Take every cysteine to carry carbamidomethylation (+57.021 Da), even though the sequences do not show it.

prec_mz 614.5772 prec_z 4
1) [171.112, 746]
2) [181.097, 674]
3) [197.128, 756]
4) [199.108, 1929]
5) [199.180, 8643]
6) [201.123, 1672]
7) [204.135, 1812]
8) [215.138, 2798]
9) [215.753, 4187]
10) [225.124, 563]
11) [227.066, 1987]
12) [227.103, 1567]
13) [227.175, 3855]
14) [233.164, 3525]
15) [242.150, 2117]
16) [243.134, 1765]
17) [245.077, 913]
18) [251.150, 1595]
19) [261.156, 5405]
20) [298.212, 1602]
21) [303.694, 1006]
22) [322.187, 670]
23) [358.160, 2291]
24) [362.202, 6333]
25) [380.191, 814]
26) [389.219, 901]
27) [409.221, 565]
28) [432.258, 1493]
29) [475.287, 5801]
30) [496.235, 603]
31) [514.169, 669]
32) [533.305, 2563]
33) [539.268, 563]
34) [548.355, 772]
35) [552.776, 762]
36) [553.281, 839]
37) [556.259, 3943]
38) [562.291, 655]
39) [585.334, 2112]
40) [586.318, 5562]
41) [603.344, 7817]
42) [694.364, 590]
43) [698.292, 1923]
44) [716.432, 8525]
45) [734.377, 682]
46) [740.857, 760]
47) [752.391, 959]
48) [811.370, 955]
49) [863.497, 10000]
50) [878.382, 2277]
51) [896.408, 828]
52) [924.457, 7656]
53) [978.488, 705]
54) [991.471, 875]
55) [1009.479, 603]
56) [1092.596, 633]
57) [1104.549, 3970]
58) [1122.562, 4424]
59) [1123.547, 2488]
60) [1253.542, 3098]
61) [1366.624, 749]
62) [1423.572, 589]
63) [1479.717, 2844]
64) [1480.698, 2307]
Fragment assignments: 171.11 [int(PT-CO)], 181.10 [int(PT-H2O)], 197.13 [int(TL-H2O)], 199.11 [int(PT)], 199.18 [a(2)], 204.14 [y(2)], 215.14 [int(TL)], 225.12 [int(LE-H2O)], 227.07 [int(ED-H2O)], 227.10 [int(EP)], 227.18 [b(2)], 242.15 [int(IQ)], 243.13 [int(LE)], 245.08 [int(ED)], 251.15 [int(IH)], 261.16 [y(3)], 298.21 [b(3)], 322.19 [int(AIH)], 358.16 [int(LED)], 362.20 [y(4)], 389.22 [int(FIQ)], 409.22 [int(AIHS)], 432.26 [y(8)^2+], 475.29 [y(5)], 514.17 [int(HSCE)], 548.36 [b(5)], 552.78 [b(10)-H2O^2+], 553.28 [b(10)-H2O^2+ isotope], 556.26 [int(PTLED)], 585.33 [y(6)-H2O], 586.32 [y(6)-NH3], 603.34 [y(6)], 716.43 [y(7)], 863.50 [y(8)], 924.46 [b(8)], 1104.55 [b(10)-H2O], 1122.56 [b(10)], 1479.72 [b(13)]
Rank 1: IIAIHSCEPTLEDIFIQLTGGK
Assignment confidence: 0.99
Modifications: only the fixed ones | Molecular formula: C110H179N27O34S | Mass error: -1.3 ppm | Share of listed intensity explained: 76% | Cleavages seen: 13 of 21 | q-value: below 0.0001 | Measured neutral mass: 2454.280 Da

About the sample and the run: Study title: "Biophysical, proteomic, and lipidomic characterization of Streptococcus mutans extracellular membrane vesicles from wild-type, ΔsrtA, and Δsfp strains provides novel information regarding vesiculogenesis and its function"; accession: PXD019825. Material from Streptococcus mutans serotype C was analysed. Recorded for this sample: material: cytoplasmic membrane; medium: Terleckyj defined medium; genotype: srtA deletion. Proteins were digested with trypsin. Note that the instrument was Q Exactive HF.